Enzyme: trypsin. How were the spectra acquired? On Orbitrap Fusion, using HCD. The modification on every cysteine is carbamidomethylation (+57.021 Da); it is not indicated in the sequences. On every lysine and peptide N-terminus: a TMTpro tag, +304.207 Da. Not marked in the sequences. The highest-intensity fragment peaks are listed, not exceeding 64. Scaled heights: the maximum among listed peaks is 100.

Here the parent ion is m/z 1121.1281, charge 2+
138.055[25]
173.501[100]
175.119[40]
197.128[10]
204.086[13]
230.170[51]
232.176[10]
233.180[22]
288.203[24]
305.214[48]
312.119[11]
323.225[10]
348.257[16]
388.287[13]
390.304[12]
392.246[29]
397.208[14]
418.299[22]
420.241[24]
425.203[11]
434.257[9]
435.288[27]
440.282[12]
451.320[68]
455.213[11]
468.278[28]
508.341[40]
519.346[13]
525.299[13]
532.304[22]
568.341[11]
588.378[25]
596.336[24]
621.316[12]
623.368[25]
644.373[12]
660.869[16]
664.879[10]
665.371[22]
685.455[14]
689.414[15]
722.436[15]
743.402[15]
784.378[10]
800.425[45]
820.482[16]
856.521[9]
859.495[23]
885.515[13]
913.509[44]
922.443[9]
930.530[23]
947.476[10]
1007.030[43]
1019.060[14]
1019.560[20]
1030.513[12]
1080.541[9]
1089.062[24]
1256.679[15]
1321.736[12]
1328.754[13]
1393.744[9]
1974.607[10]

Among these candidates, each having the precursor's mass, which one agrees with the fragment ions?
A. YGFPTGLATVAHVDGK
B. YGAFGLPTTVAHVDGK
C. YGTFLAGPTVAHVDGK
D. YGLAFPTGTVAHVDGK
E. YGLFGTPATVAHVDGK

(B)
Matched b and y ions by option: 8 for A, 14 for B, 8 for C, 8 for D and 8 for E.

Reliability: confident
Identified fragments: y1+ = 451.32, y2+ = 508.34, y3+ = 623.37, y4+ = 722.44, y5+ = 859.50, y6+ = 930.53, y10+ = 1328.75, y10++ = 664.88, b1+ = 468.28, b2+ = 525.30, b3+ = 596.34, b4+ = 743.40, b5+ = 800.43, b6+ = 913.51, a1+ = 440.28, a3+ = 568.34, a6+ = 885.52, tag ion = 305.21